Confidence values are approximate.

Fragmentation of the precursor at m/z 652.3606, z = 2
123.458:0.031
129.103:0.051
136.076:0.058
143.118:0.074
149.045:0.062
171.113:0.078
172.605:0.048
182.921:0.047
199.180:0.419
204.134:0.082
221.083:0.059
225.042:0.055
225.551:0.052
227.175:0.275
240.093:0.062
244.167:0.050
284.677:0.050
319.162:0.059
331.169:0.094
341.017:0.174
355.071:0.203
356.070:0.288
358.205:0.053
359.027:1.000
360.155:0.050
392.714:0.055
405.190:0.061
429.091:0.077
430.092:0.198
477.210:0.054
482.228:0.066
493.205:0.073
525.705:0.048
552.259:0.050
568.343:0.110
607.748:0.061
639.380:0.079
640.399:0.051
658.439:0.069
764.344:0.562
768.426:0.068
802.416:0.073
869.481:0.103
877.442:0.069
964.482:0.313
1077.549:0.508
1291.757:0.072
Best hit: IIISLPDFEEK
Confidence: high, 99%
Elemental formula: C61H98N12O19
Monoisotopic mass: 1302.7071 Da
Cleavages seen: 5 of 10
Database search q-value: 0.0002
Species: Trichoplusia ni
Precursor neutral mass: 1302.707 Da
Stretches of unproven order: I3-S4, P6-D7, E9-K11
Fragment ions: y1-H2O = 129.103, a2 = 199.180, b2 = 227.175, internal PDF = 360.155, y3 = 405.190, y4 = 552.259, y6 = 764.344, y7 = 877.442, y9 = 1077.549

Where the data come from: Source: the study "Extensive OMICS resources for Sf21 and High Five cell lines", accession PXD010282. Organisms in this study: Spodoptera frugiperda and Trichoplusia ni. The proteins had been digested by trypsin. Fragment m/z values are singly charged equivalents where a charge could be assigned, and as recorded otherwise.